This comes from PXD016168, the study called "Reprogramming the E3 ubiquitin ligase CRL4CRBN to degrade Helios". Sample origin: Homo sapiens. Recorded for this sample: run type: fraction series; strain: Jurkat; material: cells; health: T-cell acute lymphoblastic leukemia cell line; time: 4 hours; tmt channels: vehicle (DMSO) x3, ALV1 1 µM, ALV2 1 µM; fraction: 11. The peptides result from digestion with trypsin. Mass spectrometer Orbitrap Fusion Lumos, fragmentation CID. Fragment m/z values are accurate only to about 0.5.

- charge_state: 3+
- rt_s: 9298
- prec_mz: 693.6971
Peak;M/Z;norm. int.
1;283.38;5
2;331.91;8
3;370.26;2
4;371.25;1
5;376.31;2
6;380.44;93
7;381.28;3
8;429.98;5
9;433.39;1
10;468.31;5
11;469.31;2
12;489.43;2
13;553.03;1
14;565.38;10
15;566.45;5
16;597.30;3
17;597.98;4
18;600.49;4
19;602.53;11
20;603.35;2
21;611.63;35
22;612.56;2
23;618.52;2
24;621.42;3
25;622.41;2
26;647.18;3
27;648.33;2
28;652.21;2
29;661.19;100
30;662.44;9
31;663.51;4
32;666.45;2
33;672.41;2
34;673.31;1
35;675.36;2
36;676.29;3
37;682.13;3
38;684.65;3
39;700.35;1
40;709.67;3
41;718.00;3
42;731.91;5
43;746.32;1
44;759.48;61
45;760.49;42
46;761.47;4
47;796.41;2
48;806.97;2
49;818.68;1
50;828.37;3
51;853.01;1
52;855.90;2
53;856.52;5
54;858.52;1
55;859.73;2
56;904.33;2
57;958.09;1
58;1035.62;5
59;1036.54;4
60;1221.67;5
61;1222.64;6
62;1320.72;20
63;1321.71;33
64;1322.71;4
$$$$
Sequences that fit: {"[+229.1629]-DLYPDSDWVPPPPPVR": "near certain, 99%"}
Mods: a TMT 6/10/11-plex tag on the N-terminus | Formula: C95[13C]4H144N21[15N]O27 | Calculated monoisotopic mass: 2078.0676 Da | Mass error: +0.9 ppm | Bond coverage: 7 of 15 | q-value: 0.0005 | Organism: Homo sapiens | Measured neutral mass: 2078.069 Da | Residues the ladder does not order: D1-Y3, P4-D7, P13-R16
Ions assigned:
m/z 283.38: y5^2
m/z 331.91: y6^2
m/z 380.44: y7^2
m/z 429.98: y8^2
m/z 468.31: y4
m/z 565.38: y5
m/z 566.45: y5 isotope
m/z 602.53: b8-H2O^2
m/z 611.63: b8^2
m/z 621.42: b3
m/z 661.19: b9^2
m/z 662.44: y6
m/z 663.51: y6 isotope
m/z 672.41: y12-H2O^2
m/z 759.48: y7
m/z 858.52: y8
m/z 1035.62: b7
m/z 1221.67: b8
m/z 1320.72: b9